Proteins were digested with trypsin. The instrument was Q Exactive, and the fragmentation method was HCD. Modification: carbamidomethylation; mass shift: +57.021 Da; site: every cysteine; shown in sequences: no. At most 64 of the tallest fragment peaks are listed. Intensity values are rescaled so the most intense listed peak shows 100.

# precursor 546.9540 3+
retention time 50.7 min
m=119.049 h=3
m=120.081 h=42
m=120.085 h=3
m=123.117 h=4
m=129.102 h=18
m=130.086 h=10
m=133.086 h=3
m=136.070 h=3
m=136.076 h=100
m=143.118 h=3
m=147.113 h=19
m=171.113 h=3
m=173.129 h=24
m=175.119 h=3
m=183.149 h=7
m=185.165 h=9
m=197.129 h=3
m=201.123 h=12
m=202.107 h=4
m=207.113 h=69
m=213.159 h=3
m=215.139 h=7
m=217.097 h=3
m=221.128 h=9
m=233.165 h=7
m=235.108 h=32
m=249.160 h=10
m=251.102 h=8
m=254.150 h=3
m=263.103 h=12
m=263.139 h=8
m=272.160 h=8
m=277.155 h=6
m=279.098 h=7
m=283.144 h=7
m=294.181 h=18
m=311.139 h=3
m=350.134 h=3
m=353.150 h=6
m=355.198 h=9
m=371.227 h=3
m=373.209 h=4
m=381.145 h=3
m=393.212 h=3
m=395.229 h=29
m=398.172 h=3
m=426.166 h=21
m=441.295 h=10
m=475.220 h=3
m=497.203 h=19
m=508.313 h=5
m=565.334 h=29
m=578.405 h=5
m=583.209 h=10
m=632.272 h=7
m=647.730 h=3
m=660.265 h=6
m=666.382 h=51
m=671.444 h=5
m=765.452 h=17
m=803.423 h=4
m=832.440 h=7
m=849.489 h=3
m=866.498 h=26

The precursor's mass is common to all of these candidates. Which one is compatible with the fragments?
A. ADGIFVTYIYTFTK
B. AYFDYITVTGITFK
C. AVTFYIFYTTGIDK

Answer B: AYFDYITVTGITFK.

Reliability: almost certain
Peak identities:
136.076,imm(Y)
207.113,a2
666.382,y6
120.081,imm(F)
235.108,b2
395.229,y3
565.334,y5
866.498,y8
173.129,internal TV-CO
426.166,internal YFD
497.203,b4
147.113,y1
294.181,y2
129.102,y1-H2O
765.452,y7
263.103,internal FD
201.123,internal TV
130.086,y1-NH3
251.102,internal DY-CO
272.160,internal TGI
632.272,a5
279.098,internal DY
215.139,internal IT
283.144,internal YF-CO
277.155,y2-NH3
660.265,b5
508.313,y4
373.209,internal TGIT
371.227,internal VTGI
143.118,internal GI-CO
254.150,internal TGI-H2O
171.113,internal GI
197.129,internal IT-H2O
217.097,b2-H2O
311.139,internal YF